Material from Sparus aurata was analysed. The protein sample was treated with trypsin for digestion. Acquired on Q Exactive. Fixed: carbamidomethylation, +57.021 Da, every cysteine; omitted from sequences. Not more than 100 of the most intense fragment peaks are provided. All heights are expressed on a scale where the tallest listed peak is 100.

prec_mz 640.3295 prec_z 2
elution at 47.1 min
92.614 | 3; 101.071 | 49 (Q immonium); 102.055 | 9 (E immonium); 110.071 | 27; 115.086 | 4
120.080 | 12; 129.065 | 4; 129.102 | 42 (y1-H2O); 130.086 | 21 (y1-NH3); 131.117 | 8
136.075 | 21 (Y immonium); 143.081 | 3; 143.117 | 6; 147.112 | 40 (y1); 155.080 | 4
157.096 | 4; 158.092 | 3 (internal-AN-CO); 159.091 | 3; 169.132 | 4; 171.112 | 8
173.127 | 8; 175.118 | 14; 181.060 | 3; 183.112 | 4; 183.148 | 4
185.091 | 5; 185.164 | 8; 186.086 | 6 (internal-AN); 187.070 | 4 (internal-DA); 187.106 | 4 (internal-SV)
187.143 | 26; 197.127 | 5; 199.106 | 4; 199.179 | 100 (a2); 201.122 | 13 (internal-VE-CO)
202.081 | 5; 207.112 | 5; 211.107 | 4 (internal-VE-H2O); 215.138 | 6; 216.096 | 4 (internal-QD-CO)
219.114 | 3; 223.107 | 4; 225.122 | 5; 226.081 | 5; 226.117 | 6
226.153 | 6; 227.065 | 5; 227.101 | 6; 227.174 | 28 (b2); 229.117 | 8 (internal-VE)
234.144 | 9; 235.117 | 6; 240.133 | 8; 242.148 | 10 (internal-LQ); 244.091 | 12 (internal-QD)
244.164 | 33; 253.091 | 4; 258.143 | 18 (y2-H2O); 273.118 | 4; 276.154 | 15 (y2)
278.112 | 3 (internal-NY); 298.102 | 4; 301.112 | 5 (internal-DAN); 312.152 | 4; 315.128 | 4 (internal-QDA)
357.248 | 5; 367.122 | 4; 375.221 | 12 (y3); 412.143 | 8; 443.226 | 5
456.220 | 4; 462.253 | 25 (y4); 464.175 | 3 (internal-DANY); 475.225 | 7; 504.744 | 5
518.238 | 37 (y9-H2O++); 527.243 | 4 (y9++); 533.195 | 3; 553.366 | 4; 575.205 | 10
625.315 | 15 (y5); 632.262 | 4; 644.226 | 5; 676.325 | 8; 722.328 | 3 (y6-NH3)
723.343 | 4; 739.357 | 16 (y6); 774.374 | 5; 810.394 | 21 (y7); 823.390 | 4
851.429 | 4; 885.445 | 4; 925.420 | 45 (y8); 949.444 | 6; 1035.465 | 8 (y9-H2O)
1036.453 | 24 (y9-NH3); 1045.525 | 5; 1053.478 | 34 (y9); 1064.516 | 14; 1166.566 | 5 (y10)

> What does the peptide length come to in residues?
Residue count: 11.

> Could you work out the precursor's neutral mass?
With 1.00728 as the proton mass, (m/z − 1.00728) × 2 = 1278.644 Da.

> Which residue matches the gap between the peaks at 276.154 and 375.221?
The gap is 99.067, which matches valine (V), residue mass 99.068.

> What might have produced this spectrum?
{"LLQDANYSVEK": 0.99}

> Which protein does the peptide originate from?
ATP-dependent clpX-like chaperone, mitochondrial (CLPX, A0A671V6I4), residues 352 to 362.

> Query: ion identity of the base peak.
The annotation at m/z 199.179 is a2, which stands for the first 2 residues (LL), charge 1+, minus CO.

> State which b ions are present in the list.
b2.